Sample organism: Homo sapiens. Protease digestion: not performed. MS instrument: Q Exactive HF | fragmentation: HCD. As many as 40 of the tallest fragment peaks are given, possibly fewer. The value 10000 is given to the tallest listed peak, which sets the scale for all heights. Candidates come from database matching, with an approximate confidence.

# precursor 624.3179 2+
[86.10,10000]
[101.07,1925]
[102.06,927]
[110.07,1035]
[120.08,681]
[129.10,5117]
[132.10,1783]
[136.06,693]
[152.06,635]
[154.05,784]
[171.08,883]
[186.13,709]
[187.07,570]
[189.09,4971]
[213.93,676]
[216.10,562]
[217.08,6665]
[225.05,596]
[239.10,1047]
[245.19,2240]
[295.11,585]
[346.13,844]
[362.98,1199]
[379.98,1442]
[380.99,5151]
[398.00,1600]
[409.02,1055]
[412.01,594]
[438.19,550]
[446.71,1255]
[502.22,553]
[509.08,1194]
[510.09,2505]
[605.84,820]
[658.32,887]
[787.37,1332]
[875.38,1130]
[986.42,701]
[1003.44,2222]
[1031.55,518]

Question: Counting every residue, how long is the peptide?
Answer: Its length is 11 residues.

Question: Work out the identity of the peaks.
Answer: Imm-L/I (86.10) | Imm-Q (101.07) | Imm-E (102.06) | y1 (132.10) | GK internal (186.13) | EG internal (187.07) | a2 (189.09) | SQ internal (216.10) | b2 (217.08) | y2 (245.19) | b3 (346.13) | b8²⁺ (438.19) | b9²⁺ (502.22) | b8 (875.38) | b9-NH3 (986.42) | b9 (1003.44) | y9 (1031.55)

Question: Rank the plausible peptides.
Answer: SEEGKSQEQIL
Confidence in the match: 0.99